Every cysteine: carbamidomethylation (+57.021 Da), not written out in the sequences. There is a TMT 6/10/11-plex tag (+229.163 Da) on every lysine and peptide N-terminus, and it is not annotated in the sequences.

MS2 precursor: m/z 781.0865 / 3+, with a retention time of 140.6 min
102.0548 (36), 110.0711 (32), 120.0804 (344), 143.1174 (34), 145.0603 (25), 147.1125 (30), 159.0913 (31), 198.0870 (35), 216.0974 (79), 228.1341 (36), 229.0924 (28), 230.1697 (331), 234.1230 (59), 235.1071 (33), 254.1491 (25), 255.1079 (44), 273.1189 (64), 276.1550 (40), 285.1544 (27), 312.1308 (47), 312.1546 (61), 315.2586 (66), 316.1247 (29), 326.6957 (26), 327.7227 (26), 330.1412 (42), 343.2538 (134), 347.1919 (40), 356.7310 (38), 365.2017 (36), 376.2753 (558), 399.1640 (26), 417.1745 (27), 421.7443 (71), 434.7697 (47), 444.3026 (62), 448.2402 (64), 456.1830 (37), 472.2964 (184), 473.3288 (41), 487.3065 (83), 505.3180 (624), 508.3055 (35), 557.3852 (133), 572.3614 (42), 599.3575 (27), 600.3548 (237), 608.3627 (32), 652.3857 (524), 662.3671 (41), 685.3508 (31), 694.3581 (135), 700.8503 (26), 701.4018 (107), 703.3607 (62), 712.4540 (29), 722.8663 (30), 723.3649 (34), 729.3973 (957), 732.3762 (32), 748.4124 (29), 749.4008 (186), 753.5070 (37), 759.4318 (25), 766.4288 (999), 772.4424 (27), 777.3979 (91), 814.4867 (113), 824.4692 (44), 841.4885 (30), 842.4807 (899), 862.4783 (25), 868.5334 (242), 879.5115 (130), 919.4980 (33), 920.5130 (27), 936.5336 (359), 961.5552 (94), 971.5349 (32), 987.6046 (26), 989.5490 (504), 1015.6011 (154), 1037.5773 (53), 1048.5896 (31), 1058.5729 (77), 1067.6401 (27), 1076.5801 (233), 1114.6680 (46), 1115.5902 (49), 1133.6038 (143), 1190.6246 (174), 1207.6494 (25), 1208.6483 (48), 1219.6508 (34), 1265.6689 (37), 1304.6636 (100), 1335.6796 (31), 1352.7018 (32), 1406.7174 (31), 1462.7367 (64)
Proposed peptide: LEQELFSGGNTGINFEK 99%
PTMs: only the fixed ones | Chemical formula: C99[13C]8H167N23[15N]2O33 | Precursor mass error: +0.4 ppm | Share of listed intensity explained: 80% | Cleavages seen: 16 of 16 | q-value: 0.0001 | Precursor neutral mass: 2340.238 Da | Residues whose order the peaks leave open: none
Peak annotations: 376.2753 is y1 | 505.3180 is y2 | 652.3857 is y3 | 326.6957 is y3++ | 766.4288 is y4 | 879.5115 is y5 | 936.5336 is y6 | 1037.5773 is y7 | 1208.6483 is y9 | 1265.6689 is y10 | 1352.7018 is y11 | 343.2538 is b1 | 472.2964 is b2 | 600.3548 is b3 | 729.3973 is b4 | 842.4807 is b5 | 989.5490 is b6 | 1076.5801 is b7 | 1133.6038 is b8 | 1190.6246 is b9 | 1304.6636 is b10 | 1462.7367 is b12 | 487.3065 is y2-H2O | 748.4124 is y4-H2O | 749.4008 is y4-NH3 | 862.4783 is y5-NH3 | 1335.6796 is y11-NH3 | 824.4692 is b5-H2O | 971.5349 is b6-H2O | 1058.5729 is b7-H2O | 1115.5902 is b8-H2O | 315.2586 is a1 | 444.3026 is a2 | 572.3614 is a3 | 701.4018 is a4 | 814.4867 is a5 | 961.5552 is a6 | 1048.5896 is a7 | 145.0603 is SG internal | 198.0870 is NT-H2O internal | 216.0974 is NT internal | 228.1341 is IN internal | 229.0924 is GGN internal | 235.1071 is FS internal | 255.1079 is GNT-H2O internal | 273.1189 is GNT internal | 285.1544 is GIN internal | 316.1247 is SGGN internal | 330.1412 is GGNT internal | 102.0548 is E immonium | 120.0804 is F immonium | 230.1697 is cleaved tag

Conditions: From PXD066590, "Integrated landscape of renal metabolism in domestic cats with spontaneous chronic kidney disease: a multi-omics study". The sample was obtained from Felis catus. Conditions of this sample: material: kidney medulla. Proteins were digested with trypsin. Tandem mass spectra were obtained on Orbitrap Fusion Lumos.